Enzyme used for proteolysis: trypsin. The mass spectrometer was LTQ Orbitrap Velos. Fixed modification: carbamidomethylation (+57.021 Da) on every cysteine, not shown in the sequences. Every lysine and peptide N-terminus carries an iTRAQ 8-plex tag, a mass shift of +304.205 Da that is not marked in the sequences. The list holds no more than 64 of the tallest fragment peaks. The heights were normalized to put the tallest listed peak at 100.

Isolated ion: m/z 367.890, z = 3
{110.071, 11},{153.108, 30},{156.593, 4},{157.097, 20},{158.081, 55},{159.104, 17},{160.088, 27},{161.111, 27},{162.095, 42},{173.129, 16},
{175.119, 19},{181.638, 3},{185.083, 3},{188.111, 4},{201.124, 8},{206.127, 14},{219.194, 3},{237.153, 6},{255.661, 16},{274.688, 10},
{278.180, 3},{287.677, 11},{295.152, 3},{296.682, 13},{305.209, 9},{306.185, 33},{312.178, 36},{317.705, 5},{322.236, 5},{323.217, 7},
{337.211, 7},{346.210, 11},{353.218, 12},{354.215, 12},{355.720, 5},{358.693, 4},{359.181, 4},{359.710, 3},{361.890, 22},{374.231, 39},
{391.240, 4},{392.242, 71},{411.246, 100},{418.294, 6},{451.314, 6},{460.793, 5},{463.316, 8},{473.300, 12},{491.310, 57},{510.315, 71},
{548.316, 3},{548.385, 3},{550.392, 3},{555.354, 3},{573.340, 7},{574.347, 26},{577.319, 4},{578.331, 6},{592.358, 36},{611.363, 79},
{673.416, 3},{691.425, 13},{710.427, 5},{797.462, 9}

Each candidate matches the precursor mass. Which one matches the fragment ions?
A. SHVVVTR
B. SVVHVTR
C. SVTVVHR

Best fit: C
The counts of b and y ions that match are 4 for A, 7 for B and 15 for C.

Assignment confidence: probable
Fragment ions:
175.119 y1
312.178 y2
156.593 y2++
411.246 y3
206.127 y3++
510.315 y4
255.661 y4++
611.363 y5
306.185 y5++
710.427 y6
355.720 y6++
392.242 b1
491.310 b2
592.358 b3
691.425 b4
295.152 y2-NH3
473.300 b2-H2O
574.347 b3-H2O
673.416 b4-H2O
463.316 a2
361.890 p-H2O+++
173.129 internal VT-CO
201.124 internal VT
110.071 imm. H